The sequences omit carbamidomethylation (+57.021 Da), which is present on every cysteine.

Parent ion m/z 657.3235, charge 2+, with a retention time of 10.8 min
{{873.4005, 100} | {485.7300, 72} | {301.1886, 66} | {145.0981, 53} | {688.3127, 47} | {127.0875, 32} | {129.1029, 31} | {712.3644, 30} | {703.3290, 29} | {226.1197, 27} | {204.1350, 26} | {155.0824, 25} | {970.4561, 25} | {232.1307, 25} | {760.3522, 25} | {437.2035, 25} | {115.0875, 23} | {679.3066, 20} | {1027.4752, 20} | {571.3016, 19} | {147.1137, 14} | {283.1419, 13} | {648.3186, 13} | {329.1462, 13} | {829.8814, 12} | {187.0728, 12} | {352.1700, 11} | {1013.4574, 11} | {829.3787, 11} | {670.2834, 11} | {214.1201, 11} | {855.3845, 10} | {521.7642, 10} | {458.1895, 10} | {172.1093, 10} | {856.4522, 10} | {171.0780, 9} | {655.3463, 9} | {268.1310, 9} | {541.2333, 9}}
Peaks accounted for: no assignments
Sequence: unidentified

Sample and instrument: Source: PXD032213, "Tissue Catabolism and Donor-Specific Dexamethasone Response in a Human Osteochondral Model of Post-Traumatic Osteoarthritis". The sample was taken from Homo sapiens. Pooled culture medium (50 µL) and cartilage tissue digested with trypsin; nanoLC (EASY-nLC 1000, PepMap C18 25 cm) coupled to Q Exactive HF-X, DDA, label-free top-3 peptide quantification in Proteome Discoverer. Sample conditions: material: explant culture medium; clinical group: normal (Collins grade 0-1); treatment: no treatment; time: pooled medium days 3-21; medium: low-glucose phenol red-free DMEM. The peptides come from proteins digested with trypsin. Instrument and fragmentation method: Q Exactive HF-X, HCD.